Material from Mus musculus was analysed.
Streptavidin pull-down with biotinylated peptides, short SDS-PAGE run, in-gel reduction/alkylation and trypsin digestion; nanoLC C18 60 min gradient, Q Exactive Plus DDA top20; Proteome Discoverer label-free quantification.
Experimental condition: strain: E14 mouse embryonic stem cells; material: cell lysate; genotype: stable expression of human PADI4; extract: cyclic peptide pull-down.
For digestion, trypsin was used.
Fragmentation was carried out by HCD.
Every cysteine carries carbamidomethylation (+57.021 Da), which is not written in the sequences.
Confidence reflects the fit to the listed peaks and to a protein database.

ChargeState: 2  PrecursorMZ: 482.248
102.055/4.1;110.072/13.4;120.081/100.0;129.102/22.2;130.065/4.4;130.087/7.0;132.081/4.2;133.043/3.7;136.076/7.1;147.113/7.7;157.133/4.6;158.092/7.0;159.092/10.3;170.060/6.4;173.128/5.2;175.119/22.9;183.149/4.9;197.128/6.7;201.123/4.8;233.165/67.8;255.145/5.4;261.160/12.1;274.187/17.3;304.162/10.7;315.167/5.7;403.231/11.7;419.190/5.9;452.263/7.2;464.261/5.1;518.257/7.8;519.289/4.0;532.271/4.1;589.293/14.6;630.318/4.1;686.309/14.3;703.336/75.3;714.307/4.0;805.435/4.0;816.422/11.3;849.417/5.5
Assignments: 175.119 y1 +R; 274.187 y2 +V; 403.231 y3 +E; 518.257 y4 +D; 589.293 y5 +A; 703.336 y6 +N; 816.422 y7 +L; 261.160 b2 +FL; 158.092 y1-NH3; 686.309 y6-NH3; 233.165 a2; 102.055 Imm-E; 120.081 Imm-F
Putative peptide: FLNADEVR, probability 0.99
Modifications: none; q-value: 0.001; Source protein: Protein FAM83D (Fam83d, Q9D7I8); Protein positions: 59-66; Taxon: Mus musculus; Residues the ladder does not order: none